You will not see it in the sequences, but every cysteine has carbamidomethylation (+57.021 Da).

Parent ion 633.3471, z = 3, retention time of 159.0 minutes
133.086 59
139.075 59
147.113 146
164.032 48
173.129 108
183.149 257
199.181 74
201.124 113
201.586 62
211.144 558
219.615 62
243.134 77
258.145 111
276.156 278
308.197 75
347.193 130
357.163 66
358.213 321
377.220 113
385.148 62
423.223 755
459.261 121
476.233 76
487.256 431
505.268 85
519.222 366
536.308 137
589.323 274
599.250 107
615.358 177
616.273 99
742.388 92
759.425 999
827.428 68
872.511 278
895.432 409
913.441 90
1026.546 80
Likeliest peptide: PSGYNPPISILGILEAEK 0.99
Modifications: none
Precursor mass error: -0.1 ppm
Intensity explained: 61%
Bonds covered: 10 of 17
Measured neutral mass: 1897.019 Da
Stretches of unproven order: P1-N5, P7-S9, G12-I13
Explained peaks:
m/z 147.113: y1
m/z 173.129: IS-CO internal
m/z 183.149: PI-CO internal
m/z 201.124: IS internal
m/z 211.144: PI internal
m/z 243.134: LE internal
m/z 258.145: y2-H2O
m/z 276.156: y2
m/z 308.197: PPI internal
m/z 347.193: y3
m/z 476.233: y4
m/z 519.222: b5
m/z 589.323: y5
m/z 599.250: b6-NH3
m/z 616.273: b6
m/z 759.425: y7
m/z 872.511: y8
m/z 895.432: b9-H2O
m/z 913.441: b9

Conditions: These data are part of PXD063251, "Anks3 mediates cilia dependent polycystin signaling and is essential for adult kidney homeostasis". The origin of the sample is Mus musculus. Recorded for this sample: strain: Pkd1 flox/flox; Pax8rtTA; TetOCre; material: primary kidney cell culture; extract: anti-Anks3 immunoprecipitate, 75 kDa gel band. Proteins were cut into peptides with trypsin. MS instrument: Q Exactive Plus.